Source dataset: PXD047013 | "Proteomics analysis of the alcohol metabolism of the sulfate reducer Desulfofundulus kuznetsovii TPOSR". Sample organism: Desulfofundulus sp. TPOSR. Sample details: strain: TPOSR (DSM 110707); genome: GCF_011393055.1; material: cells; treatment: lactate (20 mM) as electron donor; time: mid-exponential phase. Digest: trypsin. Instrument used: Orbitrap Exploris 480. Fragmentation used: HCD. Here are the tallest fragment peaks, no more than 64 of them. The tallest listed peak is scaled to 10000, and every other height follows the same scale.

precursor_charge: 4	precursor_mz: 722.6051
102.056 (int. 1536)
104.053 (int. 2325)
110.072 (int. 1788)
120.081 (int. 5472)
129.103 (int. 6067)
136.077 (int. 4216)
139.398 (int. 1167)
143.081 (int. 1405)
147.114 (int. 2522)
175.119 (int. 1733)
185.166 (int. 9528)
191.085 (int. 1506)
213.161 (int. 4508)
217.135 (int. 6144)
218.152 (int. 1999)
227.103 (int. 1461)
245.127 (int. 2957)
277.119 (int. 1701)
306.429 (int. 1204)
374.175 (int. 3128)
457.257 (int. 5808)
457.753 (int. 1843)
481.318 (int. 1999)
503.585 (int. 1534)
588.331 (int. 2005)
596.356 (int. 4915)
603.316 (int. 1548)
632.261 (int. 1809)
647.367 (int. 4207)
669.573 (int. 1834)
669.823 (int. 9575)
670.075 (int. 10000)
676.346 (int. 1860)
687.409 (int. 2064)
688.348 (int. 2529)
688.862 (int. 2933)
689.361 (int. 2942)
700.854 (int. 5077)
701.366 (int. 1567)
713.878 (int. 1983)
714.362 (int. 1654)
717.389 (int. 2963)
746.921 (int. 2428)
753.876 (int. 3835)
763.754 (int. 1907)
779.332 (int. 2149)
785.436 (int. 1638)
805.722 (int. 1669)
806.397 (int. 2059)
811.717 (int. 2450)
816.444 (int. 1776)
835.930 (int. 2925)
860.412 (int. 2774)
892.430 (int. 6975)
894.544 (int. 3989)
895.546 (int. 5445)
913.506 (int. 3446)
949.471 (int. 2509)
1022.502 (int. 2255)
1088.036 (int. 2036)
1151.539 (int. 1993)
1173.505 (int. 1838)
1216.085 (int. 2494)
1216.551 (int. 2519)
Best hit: VLPFEEEFLNYMHTSHPEVGEAIAK [almost certain]
Modified residues: none
Share of listed intensity explained: 43%
Bond coverage: 13 of 24
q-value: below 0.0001
Protein match: ATP synthase subunit alpha (atpA, A0A1M6HP06)
Precursor neutral mass: 2886.391 Da
Peaks accounted for:
* 102.056 = imm(E)
* 104.053 = imm(M)
* 110.072 = imm(H)
* 120.081 = imm(F)
* 129.103 = y1-H2O
* 136.077 = imm(Y)
* 147.114 = y1
* 185.166 = a2
* 213.161 = b2
* 218.152 = y2
* 374.175 = int(PFE)
* 457.257 = y9^2
* 588.331 = y6
* 632.261 = int(PFEEE)
* 669.573 = y23^4
* 687.409 = y7
* 688.348 = y13^2
* 753.876 = y14^2
* 779.332 = int(PFEEEF)
* 816.444 = y8
* 892.430 = y16^2
* 913.506 = y9
* 1022.502 = y18^2
* 1151.539 = y20^2
* 1216.085 = y21^2